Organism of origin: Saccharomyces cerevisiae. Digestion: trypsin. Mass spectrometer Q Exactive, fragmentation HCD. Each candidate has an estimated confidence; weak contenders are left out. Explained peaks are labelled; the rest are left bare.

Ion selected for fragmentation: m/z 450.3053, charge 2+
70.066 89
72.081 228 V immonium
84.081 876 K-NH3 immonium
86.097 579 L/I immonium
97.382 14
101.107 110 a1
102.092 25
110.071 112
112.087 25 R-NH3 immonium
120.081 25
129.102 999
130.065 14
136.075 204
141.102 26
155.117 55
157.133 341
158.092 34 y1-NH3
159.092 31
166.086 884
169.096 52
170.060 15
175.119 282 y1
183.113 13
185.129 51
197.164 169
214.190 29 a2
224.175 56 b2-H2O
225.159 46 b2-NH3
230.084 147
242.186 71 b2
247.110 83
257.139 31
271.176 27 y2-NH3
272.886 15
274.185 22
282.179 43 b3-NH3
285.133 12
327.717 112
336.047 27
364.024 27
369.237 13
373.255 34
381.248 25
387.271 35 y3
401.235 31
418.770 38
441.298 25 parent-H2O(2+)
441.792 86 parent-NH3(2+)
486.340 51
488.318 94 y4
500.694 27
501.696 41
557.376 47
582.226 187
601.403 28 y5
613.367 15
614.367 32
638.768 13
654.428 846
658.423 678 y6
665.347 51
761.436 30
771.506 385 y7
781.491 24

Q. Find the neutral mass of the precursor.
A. The neutral mass is 898.596 Da, from (m/z − 1.00728) × 2.

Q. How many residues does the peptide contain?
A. Residues: 8.

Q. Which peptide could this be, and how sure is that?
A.
1. KLGLTVIR (prob. 0.99)
Likely co-fragmented peptide: VM[Oxidation]PAIVVR, 2+, precursor 450.77. Ions: b2 at 247.110, y2 at 274.185, y3 at 373.255, y4 at 486.340, y5 at 557.376, y6 at 654.428